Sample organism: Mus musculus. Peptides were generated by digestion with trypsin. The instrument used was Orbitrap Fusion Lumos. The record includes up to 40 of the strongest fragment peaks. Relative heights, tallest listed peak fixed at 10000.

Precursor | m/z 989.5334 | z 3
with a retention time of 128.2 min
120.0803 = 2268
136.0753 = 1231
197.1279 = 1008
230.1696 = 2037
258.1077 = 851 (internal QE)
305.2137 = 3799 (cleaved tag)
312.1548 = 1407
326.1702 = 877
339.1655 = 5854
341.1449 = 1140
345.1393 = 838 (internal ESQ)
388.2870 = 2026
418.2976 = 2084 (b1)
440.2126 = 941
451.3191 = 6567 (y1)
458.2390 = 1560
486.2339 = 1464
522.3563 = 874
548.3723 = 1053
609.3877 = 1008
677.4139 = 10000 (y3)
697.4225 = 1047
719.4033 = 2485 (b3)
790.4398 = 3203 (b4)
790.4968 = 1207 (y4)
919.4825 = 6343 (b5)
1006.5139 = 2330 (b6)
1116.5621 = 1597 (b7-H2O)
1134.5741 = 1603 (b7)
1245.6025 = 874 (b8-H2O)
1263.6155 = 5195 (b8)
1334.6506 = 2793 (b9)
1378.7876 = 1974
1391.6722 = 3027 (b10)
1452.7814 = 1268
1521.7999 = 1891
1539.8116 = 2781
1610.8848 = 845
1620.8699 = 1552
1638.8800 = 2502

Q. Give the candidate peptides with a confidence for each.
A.
1) [TMTpro]-LWDAESQEAGLETLLSEIPEK[TMTpro] 0.99